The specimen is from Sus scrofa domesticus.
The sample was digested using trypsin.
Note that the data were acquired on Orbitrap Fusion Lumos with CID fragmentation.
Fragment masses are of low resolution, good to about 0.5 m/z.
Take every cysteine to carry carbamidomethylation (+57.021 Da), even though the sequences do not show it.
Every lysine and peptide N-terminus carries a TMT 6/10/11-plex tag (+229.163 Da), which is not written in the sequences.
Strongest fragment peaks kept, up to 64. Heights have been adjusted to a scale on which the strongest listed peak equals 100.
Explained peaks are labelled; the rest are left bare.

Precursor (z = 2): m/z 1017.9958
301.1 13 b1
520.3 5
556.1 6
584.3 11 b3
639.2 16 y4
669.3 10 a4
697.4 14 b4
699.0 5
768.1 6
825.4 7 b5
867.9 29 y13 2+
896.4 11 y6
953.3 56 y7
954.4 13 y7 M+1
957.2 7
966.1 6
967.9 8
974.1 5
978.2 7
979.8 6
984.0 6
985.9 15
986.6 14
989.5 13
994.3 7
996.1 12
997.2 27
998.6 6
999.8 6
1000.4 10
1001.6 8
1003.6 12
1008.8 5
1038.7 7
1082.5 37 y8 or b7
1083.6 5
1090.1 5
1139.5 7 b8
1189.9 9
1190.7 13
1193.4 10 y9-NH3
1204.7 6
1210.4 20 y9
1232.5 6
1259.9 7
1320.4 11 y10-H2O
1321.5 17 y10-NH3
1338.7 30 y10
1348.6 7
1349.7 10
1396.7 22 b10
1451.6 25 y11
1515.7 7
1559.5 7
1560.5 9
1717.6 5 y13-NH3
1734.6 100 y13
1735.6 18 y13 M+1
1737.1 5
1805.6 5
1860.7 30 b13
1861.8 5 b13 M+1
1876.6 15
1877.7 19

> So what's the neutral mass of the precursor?
Computed: 2033.977 Da. Method: (m/z − 1.00728) × 2.

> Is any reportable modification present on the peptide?
No, there is none to report.

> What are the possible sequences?
1) APWIQQEGQEYWDR (confidence 0.99)

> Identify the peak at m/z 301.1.
The peak at m/z 301.1 belongs to b1, i.e. the first residue (A), charge 1+.

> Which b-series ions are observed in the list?
b1, b3, b4, b5, b8, b10 and b13.

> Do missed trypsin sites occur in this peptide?
None present.